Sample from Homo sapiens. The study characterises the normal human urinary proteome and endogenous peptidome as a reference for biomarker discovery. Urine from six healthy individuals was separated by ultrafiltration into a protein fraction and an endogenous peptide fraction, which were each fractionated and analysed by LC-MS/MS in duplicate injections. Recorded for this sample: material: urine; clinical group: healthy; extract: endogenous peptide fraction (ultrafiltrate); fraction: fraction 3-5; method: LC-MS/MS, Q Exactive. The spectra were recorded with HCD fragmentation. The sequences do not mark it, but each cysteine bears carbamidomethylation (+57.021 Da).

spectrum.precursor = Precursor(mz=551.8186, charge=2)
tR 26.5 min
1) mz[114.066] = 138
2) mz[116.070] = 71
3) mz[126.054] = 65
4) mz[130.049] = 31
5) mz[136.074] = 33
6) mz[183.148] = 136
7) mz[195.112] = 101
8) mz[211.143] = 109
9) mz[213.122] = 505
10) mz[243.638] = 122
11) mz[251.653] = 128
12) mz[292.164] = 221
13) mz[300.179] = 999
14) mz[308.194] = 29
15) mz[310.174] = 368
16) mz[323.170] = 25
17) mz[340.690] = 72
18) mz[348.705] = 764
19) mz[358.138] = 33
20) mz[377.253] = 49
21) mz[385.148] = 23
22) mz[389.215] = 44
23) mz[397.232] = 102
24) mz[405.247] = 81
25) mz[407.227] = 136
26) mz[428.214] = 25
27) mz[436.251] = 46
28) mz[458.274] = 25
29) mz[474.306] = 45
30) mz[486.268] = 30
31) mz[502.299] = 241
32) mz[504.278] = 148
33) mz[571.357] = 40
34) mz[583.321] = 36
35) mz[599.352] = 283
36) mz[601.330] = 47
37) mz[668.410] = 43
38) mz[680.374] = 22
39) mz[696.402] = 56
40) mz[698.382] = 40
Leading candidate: PLPPPPPPPPP
Confidence: high
Modified residues: none | Calculated monoisotopic mass: 1101.6223 Da | Precursor neutral mass: 1101.623 Da | Order not fixed by the main ion series: P1-L2
Marked peaks: {"y1": 116.070, "a2": 183.148, "y2-H2O": 195.112, "b2": 211.143, "y2": 213.122, "y3-H2O": 292.164, "b3": 308.194, "y3": 310.174, "a4": 377.253, "y4-H2O": 389.215, "b4": 405.247, "y4": 407.227, "a5": 474.306, "int PPPPP": 486.268, "b5": 502.299, "y5": 504.278, "a6": 571.357, "int PPPPPP": 583.321, "b6": 599.352, "y6": 601.330, "a7": 668.410, "b7": 696.402, "y7": 698.382}